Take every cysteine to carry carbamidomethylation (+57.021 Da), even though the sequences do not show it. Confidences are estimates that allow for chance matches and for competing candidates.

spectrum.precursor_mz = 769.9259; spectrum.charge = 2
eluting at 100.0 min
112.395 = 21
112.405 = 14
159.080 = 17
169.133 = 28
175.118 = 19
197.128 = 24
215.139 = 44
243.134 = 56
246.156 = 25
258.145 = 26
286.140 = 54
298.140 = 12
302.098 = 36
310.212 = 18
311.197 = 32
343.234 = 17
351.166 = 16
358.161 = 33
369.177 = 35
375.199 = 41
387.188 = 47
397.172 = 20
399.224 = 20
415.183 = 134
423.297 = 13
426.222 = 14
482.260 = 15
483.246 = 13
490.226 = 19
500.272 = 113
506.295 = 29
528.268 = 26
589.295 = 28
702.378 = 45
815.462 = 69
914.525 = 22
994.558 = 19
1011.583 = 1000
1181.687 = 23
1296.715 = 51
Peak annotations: [(175.12, "y1"), (246.16, "y2"), (375.20, "y3"), (490.23, "y4"), (589.30, "y5"), (702.38, "y6"), (815.46, "y7"), (914.53, "y8"), (1011.58, "y9"), (506.30, "y9 2+"), (1181.69, "y11"), (1296.72, "y12"), (243.13, "b2"), (358.16, "b3"), (415.18, "b4"), (528.27, "b5"), (994.56, "y9-NH3"), (397.17, "b4-H2O"), (215.14, "a2"), (387.19, "a4"), (500.27, "a5"), (169.13, "PV-CO internal"), (197.13, "PV internal"), (286.14, "DGI internal"), (302.10, "EDG internal"), (310.21, "IPV internal"), (423.30, "IPVL internal")]
Top hit: IEDGIPVLLVDEAR (0.99)
Calculated monoisotopic mass: 1537.8352 Da
Explained intensity: 89%
Backbone bonds with an ion: 12 of 13
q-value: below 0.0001
From protein: UPF0434 protein Rv1684 (Rv1684, O33186)
Position in protein: 41-54
Neutral mass: 1537.837 Da

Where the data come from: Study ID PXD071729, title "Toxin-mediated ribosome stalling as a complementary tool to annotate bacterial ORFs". The specimen is from Mycobacterium tuberculosis H37Rv. The peptides come from proteins digested with trypsin. Acquisition was done on Orbitrap Eclipse.